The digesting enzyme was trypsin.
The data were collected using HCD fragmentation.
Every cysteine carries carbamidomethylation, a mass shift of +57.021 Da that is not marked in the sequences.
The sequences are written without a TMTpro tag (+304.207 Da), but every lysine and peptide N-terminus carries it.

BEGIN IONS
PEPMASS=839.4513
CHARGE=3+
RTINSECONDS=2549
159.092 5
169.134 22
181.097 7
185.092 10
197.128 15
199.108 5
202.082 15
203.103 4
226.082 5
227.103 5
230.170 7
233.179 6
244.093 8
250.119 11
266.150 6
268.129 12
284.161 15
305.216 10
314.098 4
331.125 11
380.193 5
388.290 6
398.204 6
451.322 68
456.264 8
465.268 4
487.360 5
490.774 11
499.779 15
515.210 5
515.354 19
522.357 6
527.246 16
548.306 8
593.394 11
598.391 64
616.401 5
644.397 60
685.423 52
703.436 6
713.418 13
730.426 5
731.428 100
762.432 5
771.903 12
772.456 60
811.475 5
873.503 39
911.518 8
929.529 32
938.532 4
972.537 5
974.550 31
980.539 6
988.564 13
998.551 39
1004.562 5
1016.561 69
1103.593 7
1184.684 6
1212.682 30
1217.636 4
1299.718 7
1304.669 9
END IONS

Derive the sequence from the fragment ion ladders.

The precursor at m/z 839.4513 with charge 3+ has a neutral mass of 2515.332 Da.

y ladder, read from the C-terminal end, beginning with water plus a proton (19.018):
y1 451.322: +432.304 = K(+304.21)
y2 598.391: +147.069 = F
y3 685.423: +87.032 = S
y4 772.456: +87.033 = S
y5 873.503: +101.047 = T
y6 974.550: +101.047 = T
y7 1103.593: +129.043 = E
y8 1217.636: +114.043 = N
y9 1304.669: +87.033 = S
Whole peptide (MH+) minus the last y ion: 1211.67 = an unread stretch

b series, N-terminal end first, starting from the mass of a proton (1.007):
b2 515.354: +514.347 = possibly L/I + P, after taking off the terminal +304.21
b3 644.397: +129.043 = E
b4 731.428: +87.031 = S
b6 929.529: +198.101 = possibly P + T
b7 1016.561: +87.032 = S
b9 1212.682: +196.121 = possibly P + V
b10 1299.718: +87.036 = S

Partial sequence: (514.347 Da)ES(198.101 Da)S(196.121 Da)SNETTSSFK.

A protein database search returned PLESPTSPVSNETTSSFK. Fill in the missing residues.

Gap 514.347 -> [+304.2071]-PL (514.344)
Gap 198.101 -> PT (198.100)
Gap 196.121 -> PV (196.121)
The whole peptide comes to 2515.330 Da, against 2515.332 measured.

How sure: almost certain
Fragment assignments:
ion	m/z
internal PV-CO	169.134
internal PT-H2O	181.097
internal SP	185.092
internal PV	197.128
internal PT	199.108
internal SN	202.082
internal TT	203.103
internal NE-H2O	226.082
internal NE	244.093
internal SPV-H2O	266.150
internal SPV	284.161
whole tag	305.216
internal SNE	331.125
internal PVSN	398.204
y1	451.322
a2	487.360
b2	515.354
internal PVSNE	527.246
y2	598.391
a3	616.401
b3	644.397
y3	685.423
a4	703.436
b4-H2O	713.418
b4	731.428
y4	772.456
y5	873.503
b6-H2O	911.518
b6	929.529
y6	974.550
a7	988.564
b7-H2O	998.551
b7	1016.561
y7	1103.593
a9	1184.684
b9	1212.682
y8	1217.636
b10	1299.718
y9	1304.669